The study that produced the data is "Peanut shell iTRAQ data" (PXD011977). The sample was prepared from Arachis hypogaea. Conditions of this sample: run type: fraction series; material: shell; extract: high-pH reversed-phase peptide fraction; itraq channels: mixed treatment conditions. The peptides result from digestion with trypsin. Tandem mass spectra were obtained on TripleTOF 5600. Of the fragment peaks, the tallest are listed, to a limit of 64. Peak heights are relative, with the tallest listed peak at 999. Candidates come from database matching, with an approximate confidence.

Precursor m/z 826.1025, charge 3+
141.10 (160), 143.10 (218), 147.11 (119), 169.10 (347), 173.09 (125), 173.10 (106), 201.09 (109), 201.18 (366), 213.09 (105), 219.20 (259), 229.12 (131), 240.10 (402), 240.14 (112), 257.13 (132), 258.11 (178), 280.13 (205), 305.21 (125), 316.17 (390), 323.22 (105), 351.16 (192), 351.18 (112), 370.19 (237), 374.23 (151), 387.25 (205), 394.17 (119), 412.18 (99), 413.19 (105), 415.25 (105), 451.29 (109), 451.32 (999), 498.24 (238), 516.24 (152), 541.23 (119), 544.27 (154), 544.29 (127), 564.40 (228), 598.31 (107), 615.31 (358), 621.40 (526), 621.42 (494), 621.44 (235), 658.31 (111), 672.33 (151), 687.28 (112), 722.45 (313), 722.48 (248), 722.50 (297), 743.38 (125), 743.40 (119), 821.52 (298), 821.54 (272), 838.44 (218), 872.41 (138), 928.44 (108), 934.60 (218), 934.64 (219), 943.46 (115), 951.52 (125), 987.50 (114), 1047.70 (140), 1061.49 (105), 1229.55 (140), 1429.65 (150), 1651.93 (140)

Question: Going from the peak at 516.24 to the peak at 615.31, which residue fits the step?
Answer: That is a gap of 99.07, so it matches valine (V) (residue mass 99.07).

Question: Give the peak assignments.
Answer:
y1 +K[+304.2054] 451.32
y2 +I 564.40
y3 +G 621.42
y4 +T 722.48
y5 +V 821.54
y6 +L 934.64
y7 +I 1047.70
b2 +EA 201.09
b5 +PAF 516.24
b6 +V 615.31
b8 +EQ 872.41
b9 +A 943.46
b13 1429.65
b3-H2O 280.13
b4-H2O 351.16
b5-H2O 498.24
internal APA 240.14
internal PAFVEQ 672.33

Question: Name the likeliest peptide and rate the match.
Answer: EAPAFVEQATEQQILVTGIK[+304.2054]
Chance of being right: 0.99

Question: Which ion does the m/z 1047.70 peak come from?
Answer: m/z 1047.70 corresponds to y7, i.e. the last 7 residues (ILVTGIK), charge 1+.

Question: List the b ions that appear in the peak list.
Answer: b2, b5, b6, b8, b9 and b13.

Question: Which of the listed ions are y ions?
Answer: y1, y2, y3, y4, y5, y6 and y7.